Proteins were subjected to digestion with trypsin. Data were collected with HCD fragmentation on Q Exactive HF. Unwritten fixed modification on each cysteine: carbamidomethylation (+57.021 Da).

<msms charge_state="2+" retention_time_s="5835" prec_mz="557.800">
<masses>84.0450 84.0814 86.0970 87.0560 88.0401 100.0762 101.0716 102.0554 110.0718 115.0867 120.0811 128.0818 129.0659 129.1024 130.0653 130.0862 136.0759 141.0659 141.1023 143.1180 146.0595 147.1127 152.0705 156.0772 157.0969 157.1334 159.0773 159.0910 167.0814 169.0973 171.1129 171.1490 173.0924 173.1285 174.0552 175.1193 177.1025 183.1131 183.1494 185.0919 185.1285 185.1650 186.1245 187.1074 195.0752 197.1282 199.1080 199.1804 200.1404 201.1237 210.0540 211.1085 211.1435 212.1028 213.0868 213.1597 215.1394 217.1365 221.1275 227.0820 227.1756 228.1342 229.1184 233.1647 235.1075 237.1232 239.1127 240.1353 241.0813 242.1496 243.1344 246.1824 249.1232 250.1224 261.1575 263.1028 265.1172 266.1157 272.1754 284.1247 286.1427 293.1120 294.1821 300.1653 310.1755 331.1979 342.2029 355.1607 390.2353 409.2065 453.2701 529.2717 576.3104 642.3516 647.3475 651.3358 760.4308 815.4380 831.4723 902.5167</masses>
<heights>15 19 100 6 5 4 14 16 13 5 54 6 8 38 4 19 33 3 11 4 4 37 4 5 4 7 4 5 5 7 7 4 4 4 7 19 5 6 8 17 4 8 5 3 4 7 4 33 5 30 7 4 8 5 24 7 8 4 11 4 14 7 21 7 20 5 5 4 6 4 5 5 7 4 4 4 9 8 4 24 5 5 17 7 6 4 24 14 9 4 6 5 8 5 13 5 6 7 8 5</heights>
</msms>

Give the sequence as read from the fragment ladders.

The precursor, m/z 557.800 with charge state 2+, has neutral mass 1113.585 Da.

Reading from the C-terminal end, the y series starts at water plus a proton (19.018):
y1 147.1127: +128.0949 = K
y2 246.1824: +99.0697 = V
y4 390.2353: +144.0529 = a gap that could be G + S
y5 576.3104: +186.0751 = W
y6 647.3475: +71.0371 = A
y7 760.4308: +113.0833 = L/I
y8 831.4723: +71.0415 = A
y9 902.5167: +71.0444 = A
From the last y ion to the intact peptide (MH+): 212.08 = a gap that could be D + P

b series, read from the N-terminus, starting from a proton (1.007):
b2 213.0868: +212.0795 = a gap that could be D + P
b3 284.1247: +71.0379 = A
b4 355.1607: +71.0360 = A

That gives {212.0795}AALAW{144.0529}VK; these steps do not settle the rest. I and L are not distinguished.

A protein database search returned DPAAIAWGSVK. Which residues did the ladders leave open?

212.0795 Da is DP, whose residues add up to 212.080.
144.0529 Da is GS, whose residues add up to 144.053.
Its calculated mass is 1113.582 Da, and the precursor gives 1113.585.

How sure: 0.99
Fragment annotation:
| m/z | ion |
|---|---|
| 84.0814 | imm(K-NH3) |
| 86.0970 | imm(L/I) |
| 88.0401 | a1 |
| 129.1024 | y1-H2O |
| 130.0862 | y1-NH3 |
| 147.1127 | y1 |
| 159.0910 | imm(W) |
| 185.0919 | a2 |
| 195.0752 | b2-H2O |
| 213.0868 | b2 |
| 240.1353 | int(PAA) |
| 246.1824 | y2 |
| 266.1157 | b3-H2O |
| 284.1247 | b3 |
| 355.1607 | b4 |
| 390.2353 | y4 |
| 576.3104 | y5 |
| 647.3475 | y6 |
| 760.4308 | y7 |
| 831.4723 | y8 |
| 902.5167 | y9 |